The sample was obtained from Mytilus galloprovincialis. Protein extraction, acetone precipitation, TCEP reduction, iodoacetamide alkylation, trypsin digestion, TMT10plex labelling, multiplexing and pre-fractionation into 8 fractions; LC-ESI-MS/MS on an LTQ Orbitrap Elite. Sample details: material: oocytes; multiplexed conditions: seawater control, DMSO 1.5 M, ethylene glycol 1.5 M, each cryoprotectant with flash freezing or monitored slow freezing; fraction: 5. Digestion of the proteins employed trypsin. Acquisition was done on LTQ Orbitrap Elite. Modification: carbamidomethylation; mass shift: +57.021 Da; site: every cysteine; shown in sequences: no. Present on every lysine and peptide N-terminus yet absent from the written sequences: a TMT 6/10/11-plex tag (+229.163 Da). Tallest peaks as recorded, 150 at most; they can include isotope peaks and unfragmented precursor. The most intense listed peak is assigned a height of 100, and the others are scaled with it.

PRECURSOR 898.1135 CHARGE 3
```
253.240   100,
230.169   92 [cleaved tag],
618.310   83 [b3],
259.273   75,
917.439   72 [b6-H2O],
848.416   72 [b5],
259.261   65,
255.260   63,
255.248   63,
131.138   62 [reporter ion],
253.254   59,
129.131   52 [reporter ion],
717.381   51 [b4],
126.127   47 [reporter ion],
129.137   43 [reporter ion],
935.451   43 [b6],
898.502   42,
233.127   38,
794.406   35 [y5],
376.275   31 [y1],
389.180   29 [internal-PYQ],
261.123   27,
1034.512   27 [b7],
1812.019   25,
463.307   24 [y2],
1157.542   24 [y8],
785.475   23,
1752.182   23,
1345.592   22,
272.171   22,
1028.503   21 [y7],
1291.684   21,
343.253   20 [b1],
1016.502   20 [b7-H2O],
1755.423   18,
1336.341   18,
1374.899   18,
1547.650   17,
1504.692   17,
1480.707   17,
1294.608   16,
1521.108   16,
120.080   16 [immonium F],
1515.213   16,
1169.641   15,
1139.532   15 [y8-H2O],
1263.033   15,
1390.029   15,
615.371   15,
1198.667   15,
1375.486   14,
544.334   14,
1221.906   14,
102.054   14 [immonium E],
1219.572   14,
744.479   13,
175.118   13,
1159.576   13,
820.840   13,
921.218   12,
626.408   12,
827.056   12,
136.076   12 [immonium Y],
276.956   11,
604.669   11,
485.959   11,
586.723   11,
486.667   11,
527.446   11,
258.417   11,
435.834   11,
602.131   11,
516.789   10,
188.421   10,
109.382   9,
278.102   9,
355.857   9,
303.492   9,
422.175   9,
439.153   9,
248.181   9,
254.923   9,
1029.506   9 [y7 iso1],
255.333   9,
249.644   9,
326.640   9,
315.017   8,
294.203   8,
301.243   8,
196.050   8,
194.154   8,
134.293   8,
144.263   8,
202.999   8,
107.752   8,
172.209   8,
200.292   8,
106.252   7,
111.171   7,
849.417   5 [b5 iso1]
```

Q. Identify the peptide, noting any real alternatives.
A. ICDVMSVPYQLESFSEDSK [near certain, 99%]

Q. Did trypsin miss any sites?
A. No missed cleavages.